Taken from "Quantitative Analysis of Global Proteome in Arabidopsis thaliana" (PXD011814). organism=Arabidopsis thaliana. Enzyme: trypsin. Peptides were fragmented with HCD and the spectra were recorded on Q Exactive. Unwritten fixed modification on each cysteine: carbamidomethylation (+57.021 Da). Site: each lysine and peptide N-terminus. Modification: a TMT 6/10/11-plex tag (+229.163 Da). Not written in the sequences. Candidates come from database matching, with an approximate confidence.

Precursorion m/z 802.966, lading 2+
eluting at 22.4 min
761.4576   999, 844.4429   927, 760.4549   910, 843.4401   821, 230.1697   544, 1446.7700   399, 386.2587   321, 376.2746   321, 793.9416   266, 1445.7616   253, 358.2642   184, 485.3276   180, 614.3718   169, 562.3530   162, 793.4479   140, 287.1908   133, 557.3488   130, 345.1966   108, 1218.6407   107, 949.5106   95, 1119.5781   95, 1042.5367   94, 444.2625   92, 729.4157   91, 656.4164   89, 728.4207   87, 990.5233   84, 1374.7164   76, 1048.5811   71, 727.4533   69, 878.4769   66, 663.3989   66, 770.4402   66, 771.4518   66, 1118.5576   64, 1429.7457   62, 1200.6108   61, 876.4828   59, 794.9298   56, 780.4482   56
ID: DVIGIAETGSGK [70%]; or DVIVAAETGSGK [10%]; or something unlisted [20%]
What each peak is (top candidate): intact tag 230.1697, b1 345.1966, y1-H2O 358.2642, y1 376.2746, b2 444.2625, b3 557.3488, b4 614.3718, b5 727.4533, y7 878.4769, y9 1048.5811
Likely interfering peptide: GVVENDPTWK (2+), giving b2 386.2587, b3 485.3276, y2 562.3530, y3 663.3989, y4 760.4549, b6 843.4401